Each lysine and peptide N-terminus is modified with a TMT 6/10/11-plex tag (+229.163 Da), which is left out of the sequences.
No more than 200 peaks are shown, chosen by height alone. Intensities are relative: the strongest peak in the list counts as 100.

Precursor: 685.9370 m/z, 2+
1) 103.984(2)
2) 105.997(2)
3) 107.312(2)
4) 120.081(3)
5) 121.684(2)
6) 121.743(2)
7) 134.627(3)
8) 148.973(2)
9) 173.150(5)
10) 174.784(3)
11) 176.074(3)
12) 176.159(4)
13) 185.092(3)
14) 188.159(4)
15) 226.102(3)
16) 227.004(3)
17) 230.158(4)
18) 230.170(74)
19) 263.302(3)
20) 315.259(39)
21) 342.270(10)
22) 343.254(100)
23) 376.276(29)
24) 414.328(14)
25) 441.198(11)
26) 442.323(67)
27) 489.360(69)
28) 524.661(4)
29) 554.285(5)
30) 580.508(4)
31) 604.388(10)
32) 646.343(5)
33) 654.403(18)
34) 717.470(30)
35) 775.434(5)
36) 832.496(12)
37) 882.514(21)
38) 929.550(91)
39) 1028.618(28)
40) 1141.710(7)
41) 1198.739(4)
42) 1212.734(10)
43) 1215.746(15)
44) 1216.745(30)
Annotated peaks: 376.276 = y1 +K; 489.360 = y2 +L; 604.388 = y3 +D; 717.470 = y4 +L; 832.496 = y5 +D; 929.550 = y6 +P; 1028.618 = y7 +V; 343.254 = b1 +I; 442.323 = b2 +V; 654.403 = b4 +PD; 882.514 = b6 +LD; 315.259 = a1; 414.328 = a2; 441.198 = int(PDLD); 554.285 = int(PDLDL); 230.170 = cleaved tag
Best hit: IVPDLDLK
Posterior probability: 99%
Mods: only the fixed ones; Error: +0.6 ppm; Backbone bonds with an ion: 7 of 7; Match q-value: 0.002

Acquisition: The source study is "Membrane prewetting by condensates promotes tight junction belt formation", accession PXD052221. In terms of species, the sample is from Canis lupus familiaris. Conditions of this sample: strain: MDCK-II. The protease used was trypsin. Instrument of acquisition: Orbitrap Fusion Lumos.